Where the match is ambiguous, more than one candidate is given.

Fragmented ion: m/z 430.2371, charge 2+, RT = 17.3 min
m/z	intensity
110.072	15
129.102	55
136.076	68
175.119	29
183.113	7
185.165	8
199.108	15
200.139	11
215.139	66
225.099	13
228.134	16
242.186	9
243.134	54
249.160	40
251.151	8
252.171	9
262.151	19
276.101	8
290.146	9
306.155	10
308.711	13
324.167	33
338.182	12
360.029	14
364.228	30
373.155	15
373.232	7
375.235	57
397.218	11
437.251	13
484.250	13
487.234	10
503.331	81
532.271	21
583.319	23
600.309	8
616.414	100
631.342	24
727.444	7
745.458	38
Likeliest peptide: LYVSHIQ (prob. 70%)
Measured neutral mass: 858.460 Da
Explained peaks:
imm. H 110.07
imm. Y 136.08
y2-NH3 243.13
a2 249.16
VSH-H2O internal 306.16
VSH internal 324.17
SHI internal 338.18
y3 397.22
VSHI internal 437.25
y4 484.25
y5 583.32
b5 600.31

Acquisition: Sampled organism(s): Saccharomyces cerevisiae. The sample: material: affinity-purified protein complexes from cell lysate; medium: YPD rich medium; time: grown to OD600 1.0; extract: anti-FLAG or IgG bead affinity purification, on-bead trypsin digest. The proteins were cleaved with trypsin. The instrument was Q Exactive HF, and the fragmentation method was HCD.